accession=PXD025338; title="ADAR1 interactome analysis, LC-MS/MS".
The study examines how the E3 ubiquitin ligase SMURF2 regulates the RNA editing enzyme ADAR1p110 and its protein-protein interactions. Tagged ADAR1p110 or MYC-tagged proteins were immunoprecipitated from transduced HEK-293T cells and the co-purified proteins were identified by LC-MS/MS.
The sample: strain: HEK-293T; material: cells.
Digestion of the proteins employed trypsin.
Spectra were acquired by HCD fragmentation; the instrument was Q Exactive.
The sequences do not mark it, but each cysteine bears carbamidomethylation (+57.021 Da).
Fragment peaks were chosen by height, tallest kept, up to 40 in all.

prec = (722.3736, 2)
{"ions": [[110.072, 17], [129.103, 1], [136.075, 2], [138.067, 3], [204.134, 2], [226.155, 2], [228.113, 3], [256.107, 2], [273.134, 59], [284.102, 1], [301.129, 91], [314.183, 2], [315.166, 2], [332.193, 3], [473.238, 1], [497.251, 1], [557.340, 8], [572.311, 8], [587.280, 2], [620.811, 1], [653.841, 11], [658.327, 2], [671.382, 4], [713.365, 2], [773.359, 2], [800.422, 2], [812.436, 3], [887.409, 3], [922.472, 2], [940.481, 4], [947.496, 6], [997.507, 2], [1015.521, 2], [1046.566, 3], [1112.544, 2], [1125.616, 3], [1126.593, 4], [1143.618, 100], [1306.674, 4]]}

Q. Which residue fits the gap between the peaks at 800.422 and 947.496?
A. Observed 147.074, residue mass 147.068, matched to phenylalanine (F).

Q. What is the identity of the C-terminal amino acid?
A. K, lysine.

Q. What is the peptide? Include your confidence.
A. HYPVFENPKQGK
Assignment confidence: near certain, 99%

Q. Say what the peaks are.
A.
1143.618,y10
301.129,b2
273.134,a2
110.072,H immonium
653.841,y11++
557.340,y5
572.311,y10++
947.496,y8
1306.674,y11
1126.593,y10-NH3
671.382,y6
332.193,y3
1125.616,y10-H2O
887.409,b7
1046.566,y9
226.155,internal PK
204.134,y2
1112.544,b9
136.075,Y immonium
800.422,y7
587.280,internal PVFEN
713.365,parent-H2O++
315.166,y3-NH3
773.359,b6
314.183,y3-H2O
620.811,b10++
497.251,b4
129.103,y1-H2O
473.238,internal PVFE

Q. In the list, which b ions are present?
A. b2, b4, b6, b7, b9 and b10.

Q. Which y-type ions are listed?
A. y2, y3, y5, y6, y7, y8, y9, y10 and y11.

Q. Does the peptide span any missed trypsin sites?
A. 1, namely after K9.

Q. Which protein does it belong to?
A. Double-stranded RNA-specific adenosine deaminase (ADAR, P55265), residues 988 to 999.